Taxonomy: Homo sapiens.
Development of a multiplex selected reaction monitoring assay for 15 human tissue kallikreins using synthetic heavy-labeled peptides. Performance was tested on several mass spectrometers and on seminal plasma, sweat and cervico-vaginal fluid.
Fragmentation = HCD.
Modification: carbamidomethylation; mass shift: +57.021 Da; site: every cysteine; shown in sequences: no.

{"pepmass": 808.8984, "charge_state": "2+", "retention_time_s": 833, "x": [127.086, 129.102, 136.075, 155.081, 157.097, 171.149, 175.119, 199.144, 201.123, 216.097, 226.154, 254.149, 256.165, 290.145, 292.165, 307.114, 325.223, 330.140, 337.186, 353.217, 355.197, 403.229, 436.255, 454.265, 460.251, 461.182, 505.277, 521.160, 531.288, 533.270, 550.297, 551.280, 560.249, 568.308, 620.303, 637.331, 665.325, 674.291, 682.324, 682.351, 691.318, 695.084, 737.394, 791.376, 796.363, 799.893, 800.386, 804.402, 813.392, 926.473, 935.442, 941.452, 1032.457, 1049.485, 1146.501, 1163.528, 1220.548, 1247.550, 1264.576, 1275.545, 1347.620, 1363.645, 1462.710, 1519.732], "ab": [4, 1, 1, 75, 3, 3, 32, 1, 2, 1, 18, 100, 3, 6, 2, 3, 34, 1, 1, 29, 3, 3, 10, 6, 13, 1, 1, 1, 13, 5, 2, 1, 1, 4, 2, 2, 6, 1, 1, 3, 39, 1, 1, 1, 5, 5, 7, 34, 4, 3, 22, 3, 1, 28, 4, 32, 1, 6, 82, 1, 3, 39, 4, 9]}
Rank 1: PGVVTNNMICAGLDR
Probability: 99%
Calculated monoisotopic mass: 1615.7810 Da; Matched intensity: 95%; Bond coverage: 14 of 14; Observed mass: 1615.782 Da; Order taken from the database: none
Fragment assignments:
y1 175.119
y2 290.145
y3 403.229
y4 460.251
y5 531.288
y6 691.318
y7 804.402
y8 935.442
y9 1049.485
y10 1163.528
y11 1264.576
y12 1363.645
y12++ 682.324
y13 1462.710
y14 1519.732
b2 155.081
b3 254.149
b4 353.217
b5 454.265
b6 568.308
b7 682.351
b8 813.392
b9 926.473
y6-NH3 674.291
y9-NH3 1032.457
y10-NH3 1146.501
y11-NH3 1247.550
b5-H2O 436.255
b6-H2O 550.297
b6-NH3 551.280
b7-NH3 665.325
b8-NH3 796.363
a2 127.086
a3 226.154
a4 325.223
precursor-H2O++ 799.893
precursor-NH3++ 800.386
internal GV-CO 129.102
internal GV 157.097
internal VV-CO 171.149
internal VV 199.144
internal VT 201.123
internal TN 216.097
internal GVV 256.165
internal TNN 330.140
internal TNNM 461.182